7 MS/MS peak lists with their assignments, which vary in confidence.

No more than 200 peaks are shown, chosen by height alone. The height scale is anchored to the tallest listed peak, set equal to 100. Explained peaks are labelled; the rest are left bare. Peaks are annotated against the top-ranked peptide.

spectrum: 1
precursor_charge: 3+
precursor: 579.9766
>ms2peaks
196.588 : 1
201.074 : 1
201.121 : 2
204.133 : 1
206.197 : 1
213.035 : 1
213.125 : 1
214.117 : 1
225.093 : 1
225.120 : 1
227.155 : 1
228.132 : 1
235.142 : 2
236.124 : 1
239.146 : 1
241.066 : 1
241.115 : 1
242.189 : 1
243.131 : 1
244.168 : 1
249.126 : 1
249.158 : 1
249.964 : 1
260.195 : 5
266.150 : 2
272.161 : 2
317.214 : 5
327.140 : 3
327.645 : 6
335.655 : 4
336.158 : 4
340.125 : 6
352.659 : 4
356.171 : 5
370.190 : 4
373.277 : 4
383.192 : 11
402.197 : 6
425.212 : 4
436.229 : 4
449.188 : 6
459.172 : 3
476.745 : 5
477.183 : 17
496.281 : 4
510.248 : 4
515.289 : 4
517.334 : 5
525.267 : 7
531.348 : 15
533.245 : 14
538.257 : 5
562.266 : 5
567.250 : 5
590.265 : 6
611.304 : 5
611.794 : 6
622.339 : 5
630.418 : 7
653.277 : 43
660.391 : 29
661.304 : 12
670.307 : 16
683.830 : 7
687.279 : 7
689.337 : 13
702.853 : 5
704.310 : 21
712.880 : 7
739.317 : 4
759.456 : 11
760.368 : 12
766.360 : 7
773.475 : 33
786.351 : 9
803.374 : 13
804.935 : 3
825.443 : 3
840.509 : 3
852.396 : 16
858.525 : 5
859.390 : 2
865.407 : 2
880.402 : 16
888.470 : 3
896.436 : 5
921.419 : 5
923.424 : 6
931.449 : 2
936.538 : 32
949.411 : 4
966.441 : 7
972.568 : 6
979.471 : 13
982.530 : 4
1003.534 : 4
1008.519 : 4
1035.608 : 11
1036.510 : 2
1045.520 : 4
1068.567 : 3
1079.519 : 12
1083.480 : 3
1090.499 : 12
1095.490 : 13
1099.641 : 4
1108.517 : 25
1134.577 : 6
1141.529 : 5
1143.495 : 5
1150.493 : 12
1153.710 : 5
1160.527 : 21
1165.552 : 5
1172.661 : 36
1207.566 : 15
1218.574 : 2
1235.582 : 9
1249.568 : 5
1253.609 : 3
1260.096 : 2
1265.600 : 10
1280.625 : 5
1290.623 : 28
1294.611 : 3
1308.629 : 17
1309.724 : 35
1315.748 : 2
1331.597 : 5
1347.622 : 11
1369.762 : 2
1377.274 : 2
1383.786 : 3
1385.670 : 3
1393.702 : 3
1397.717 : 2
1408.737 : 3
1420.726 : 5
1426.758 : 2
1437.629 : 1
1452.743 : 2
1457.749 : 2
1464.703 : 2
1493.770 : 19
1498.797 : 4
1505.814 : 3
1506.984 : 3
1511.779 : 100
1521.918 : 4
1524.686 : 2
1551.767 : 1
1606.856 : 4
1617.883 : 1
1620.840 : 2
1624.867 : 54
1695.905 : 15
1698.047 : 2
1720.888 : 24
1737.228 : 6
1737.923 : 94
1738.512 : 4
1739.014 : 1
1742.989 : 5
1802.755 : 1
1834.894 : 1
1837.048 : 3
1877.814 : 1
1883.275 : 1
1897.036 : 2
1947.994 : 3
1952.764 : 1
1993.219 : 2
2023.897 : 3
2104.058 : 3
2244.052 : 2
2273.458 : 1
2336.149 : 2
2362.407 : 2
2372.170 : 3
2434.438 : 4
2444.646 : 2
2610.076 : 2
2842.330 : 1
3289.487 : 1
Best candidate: no reliable match
Precursor neutral mass: 1736.908 Da

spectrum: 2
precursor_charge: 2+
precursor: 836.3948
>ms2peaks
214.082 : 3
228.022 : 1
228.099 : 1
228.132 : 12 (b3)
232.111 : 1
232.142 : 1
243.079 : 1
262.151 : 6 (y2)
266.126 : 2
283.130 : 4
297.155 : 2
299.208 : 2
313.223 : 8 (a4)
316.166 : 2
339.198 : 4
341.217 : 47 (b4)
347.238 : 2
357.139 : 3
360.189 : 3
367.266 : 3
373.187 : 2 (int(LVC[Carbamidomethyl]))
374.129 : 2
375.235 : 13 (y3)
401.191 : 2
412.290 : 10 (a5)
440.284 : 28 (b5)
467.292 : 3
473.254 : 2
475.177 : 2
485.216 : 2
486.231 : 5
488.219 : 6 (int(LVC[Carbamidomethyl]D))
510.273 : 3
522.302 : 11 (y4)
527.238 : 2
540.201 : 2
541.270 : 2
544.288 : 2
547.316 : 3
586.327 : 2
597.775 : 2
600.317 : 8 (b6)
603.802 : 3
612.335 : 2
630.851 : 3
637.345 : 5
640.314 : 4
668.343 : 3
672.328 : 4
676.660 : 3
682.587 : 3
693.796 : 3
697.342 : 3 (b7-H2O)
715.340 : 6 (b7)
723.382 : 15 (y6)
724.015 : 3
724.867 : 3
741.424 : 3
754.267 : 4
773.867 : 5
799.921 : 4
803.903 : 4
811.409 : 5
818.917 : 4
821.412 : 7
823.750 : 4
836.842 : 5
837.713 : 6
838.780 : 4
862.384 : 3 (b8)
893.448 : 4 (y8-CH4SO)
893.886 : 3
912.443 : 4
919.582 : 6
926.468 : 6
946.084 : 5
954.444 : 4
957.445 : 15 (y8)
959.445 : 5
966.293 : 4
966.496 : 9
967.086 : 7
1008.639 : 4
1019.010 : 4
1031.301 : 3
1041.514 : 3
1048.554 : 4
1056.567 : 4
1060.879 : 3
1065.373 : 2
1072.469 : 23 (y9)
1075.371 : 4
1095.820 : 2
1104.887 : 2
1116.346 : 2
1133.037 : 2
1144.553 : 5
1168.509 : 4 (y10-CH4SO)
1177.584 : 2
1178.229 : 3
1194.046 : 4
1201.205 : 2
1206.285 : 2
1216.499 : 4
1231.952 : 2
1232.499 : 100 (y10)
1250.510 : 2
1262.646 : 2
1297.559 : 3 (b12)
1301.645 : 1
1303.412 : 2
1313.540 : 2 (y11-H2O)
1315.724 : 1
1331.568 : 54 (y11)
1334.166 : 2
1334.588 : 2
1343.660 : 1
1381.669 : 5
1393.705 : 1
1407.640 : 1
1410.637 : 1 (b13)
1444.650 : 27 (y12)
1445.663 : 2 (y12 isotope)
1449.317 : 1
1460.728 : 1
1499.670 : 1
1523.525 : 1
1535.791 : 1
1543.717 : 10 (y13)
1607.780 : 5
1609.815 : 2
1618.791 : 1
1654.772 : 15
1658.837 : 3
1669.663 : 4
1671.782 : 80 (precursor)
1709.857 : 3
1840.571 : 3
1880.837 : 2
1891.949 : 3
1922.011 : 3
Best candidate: GAVLVC[Carbamidomethyl]DM[Oxidation]SSNFLSR (0.99)
Theoretical neutral mass: 1670.7756 Da | Precursor error: -0.3 ppm | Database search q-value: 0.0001 | Precursor neutral mass: 1670.775 Da

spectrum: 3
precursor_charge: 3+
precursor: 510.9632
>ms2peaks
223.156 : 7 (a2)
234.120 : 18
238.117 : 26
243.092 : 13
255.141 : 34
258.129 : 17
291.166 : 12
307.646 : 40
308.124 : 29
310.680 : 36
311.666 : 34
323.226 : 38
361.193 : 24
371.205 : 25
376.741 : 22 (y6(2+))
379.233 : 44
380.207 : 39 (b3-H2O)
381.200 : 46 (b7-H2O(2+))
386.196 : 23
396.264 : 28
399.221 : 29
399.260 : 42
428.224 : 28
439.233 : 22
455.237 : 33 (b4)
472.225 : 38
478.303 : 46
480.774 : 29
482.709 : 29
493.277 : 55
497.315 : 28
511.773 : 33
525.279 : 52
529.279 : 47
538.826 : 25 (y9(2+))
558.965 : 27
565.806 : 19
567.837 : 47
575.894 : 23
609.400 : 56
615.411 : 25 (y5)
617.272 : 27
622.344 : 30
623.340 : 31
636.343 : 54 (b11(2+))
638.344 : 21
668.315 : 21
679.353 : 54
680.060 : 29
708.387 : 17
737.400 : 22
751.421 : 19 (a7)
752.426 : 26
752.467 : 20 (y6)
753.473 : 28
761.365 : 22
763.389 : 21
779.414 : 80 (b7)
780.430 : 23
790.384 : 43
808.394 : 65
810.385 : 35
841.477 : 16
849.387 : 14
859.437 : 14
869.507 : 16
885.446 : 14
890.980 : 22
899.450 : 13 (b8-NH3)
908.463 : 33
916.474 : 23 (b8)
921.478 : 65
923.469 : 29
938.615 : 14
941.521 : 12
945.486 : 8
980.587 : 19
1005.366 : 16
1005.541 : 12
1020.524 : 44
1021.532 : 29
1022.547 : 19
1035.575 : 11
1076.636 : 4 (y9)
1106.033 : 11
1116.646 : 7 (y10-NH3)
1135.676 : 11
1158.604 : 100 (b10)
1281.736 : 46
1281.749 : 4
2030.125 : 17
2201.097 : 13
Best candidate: HIFGPNLHIEIIK (0.50)
Precursor neutral mass: 1529.868 Da

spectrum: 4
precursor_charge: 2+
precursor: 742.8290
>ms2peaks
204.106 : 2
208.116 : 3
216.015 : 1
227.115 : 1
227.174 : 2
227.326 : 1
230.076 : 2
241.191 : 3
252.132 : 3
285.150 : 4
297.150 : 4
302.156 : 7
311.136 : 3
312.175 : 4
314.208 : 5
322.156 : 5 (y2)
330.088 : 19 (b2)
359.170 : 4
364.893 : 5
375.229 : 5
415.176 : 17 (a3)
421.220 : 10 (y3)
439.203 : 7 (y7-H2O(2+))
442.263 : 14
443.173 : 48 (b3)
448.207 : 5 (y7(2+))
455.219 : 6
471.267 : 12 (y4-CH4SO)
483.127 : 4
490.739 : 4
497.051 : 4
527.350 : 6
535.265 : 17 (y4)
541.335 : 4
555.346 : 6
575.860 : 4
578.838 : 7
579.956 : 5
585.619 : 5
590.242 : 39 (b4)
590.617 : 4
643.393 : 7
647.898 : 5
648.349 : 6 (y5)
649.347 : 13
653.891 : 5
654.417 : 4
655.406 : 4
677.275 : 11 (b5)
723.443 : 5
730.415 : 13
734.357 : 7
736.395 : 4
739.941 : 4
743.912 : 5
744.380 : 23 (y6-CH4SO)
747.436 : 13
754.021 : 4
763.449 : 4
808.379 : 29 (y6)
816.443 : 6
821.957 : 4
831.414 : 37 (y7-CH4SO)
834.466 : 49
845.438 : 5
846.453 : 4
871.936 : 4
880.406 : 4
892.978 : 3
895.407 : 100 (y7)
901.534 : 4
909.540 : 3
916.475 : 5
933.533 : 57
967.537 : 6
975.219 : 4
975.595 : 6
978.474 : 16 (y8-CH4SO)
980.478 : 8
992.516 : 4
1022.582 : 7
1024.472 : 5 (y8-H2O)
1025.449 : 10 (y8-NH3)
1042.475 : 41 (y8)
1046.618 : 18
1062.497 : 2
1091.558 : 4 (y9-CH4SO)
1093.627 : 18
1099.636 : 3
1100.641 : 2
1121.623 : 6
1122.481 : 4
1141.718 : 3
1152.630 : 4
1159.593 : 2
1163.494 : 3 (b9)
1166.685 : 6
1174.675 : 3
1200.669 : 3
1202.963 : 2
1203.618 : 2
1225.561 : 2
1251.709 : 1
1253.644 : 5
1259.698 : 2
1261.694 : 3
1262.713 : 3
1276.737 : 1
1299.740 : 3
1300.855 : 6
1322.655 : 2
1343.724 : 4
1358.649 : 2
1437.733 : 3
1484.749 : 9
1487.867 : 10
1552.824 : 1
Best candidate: C[Pyro-carbamidomethyl]WIFSC[Carbamidomethyl]LNVM[Oxidation]R (0.75)
Precursor neutral mass: 1483.643 Da

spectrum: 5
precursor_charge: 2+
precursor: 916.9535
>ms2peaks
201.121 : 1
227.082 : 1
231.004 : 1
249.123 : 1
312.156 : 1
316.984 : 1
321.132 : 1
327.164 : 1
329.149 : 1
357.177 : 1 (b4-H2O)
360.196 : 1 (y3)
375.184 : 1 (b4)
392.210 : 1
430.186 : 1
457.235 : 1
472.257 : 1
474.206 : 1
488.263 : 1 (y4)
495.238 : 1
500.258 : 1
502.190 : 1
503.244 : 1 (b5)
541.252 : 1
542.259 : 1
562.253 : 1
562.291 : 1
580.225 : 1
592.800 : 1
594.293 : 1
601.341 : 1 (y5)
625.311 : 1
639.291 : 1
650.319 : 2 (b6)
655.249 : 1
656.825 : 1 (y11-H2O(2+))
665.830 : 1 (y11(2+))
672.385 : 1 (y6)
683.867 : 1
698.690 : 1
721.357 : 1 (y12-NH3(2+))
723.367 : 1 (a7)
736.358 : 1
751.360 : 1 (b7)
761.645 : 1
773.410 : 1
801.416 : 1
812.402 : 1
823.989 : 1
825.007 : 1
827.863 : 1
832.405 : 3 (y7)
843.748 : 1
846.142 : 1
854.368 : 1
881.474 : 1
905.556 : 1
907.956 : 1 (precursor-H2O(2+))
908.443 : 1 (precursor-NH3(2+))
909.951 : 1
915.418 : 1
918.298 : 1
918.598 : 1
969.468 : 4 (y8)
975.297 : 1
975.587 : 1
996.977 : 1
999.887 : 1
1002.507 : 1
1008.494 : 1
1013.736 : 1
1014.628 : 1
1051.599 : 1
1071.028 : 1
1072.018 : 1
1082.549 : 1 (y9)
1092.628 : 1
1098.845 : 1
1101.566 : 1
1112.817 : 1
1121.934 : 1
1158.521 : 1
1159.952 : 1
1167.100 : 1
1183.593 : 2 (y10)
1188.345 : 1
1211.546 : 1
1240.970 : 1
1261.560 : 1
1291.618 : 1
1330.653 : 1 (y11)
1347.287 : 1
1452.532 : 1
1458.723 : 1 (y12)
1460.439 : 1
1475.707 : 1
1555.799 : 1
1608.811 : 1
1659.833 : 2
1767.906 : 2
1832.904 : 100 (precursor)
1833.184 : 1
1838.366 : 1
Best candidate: SSSLQFTLHC[Carbamidomethyl]ALQANR (0.90)
Theoretical neutral mass: 1831.8999 Da | Precursor error: -4.1 ppm | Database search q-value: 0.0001 | Precursor neutral mass: 1831.892 Da

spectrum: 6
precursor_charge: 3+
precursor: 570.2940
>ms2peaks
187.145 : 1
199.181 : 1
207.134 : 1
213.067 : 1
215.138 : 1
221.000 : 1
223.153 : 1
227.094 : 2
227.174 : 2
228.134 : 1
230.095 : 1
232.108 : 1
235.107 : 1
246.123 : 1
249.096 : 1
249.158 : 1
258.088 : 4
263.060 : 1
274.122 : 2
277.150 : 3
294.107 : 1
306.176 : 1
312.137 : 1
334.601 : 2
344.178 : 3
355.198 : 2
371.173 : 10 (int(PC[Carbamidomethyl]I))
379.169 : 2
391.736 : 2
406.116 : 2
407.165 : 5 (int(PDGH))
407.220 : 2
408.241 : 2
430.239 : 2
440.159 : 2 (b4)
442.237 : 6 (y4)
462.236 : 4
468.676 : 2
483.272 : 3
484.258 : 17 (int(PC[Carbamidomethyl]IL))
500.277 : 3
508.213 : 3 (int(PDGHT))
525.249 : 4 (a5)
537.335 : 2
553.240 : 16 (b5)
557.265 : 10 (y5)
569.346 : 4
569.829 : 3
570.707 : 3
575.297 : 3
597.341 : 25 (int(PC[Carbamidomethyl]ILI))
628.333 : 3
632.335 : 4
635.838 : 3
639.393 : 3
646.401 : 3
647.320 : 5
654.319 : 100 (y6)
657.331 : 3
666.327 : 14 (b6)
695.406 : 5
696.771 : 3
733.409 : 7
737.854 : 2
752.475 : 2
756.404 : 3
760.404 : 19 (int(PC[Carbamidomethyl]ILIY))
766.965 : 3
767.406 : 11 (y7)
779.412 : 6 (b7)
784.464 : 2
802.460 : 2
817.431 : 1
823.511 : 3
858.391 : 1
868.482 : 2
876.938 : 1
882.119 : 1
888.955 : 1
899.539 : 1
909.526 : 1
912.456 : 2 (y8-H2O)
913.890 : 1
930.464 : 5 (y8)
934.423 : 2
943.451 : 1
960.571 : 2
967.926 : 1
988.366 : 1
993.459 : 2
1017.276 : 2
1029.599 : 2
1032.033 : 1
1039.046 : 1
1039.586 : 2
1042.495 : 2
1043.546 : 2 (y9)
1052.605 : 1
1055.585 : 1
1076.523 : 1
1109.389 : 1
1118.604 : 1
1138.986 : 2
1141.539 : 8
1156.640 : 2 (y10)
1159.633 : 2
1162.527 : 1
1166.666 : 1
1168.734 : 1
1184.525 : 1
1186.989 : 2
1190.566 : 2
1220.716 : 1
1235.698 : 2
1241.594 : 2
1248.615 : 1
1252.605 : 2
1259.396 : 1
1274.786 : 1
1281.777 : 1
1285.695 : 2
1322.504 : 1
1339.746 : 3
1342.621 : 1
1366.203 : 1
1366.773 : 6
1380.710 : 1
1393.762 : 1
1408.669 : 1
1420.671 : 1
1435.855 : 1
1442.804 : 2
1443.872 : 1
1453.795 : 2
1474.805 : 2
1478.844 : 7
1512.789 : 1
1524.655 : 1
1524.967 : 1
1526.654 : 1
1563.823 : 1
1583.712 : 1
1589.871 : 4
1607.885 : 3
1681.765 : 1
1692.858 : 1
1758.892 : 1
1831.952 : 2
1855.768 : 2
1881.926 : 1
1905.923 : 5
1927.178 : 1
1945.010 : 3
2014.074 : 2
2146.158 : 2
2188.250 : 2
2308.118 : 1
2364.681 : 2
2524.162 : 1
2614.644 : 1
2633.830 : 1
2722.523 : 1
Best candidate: [Glu->pyro-Glu]-EAPC[Carbamidomethyl]ILIYIPDGHTK (0.75)
Precursor neutral mass: 1707.860 Da

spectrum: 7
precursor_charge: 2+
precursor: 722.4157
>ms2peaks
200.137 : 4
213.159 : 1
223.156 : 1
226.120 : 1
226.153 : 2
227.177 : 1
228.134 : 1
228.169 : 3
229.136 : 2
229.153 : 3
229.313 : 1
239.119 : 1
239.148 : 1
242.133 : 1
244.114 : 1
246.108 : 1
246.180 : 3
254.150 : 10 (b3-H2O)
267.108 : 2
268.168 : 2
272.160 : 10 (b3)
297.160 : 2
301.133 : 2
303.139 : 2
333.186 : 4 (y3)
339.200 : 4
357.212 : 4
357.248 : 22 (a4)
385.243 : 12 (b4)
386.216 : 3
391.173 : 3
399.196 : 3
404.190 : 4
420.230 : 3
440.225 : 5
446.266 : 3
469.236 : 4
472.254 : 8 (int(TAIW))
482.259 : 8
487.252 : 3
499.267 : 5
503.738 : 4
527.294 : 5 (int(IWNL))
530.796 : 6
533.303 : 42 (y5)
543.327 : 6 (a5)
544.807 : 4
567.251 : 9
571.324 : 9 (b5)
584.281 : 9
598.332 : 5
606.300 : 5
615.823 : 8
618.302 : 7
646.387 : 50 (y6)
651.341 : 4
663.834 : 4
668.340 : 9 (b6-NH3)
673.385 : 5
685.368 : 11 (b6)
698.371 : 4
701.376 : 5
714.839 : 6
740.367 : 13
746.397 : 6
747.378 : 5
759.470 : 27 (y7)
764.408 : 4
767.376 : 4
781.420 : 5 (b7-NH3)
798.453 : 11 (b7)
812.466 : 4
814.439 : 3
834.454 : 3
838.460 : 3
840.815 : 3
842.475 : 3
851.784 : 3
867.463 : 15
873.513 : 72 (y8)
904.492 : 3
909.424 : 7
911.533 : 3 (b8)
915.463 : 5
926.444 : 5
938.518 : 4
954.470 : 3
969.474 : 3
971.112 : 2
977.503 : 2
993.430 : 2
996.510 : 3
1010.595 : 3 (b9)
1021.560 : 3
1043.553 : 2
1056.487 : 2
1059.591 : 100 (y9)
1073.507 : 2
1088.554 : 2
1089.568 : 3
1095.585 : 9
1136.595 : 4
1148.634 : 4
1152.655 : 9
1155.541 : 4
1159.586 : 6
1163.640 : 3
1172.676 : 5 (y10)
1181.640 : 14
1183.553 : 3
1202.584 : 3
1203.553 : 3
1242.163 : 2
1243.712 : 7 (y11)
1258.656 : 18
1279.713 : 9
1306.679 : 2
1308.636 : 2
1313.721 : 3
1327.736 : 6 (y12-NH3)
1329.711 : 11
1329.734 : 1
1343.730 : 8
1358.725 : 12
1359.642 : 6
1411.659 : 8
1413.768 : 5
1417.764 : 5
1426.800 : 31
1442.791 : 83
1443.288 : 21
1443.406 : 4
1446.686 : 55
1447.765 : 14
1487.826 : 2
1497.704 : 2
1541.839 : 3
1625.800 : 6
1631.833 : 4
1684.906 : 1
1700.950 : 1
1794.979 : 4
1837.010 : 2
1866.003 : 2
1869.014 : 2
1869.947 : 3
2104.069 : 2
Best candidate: VTAIWNLLVTTGR (0.99)
Theoretical neutral mass: 1442.8245 Da | Precursor error: -5.3 ppm | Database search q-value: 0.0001 | Precursor neutral mass: 1442.817 Da

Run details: The sample was prepared from Mus musculus. Protein cleavage by trypsin. Spectra from timsTOF Pro. Charge deconvolution was applied to those fragments whose charge was readable.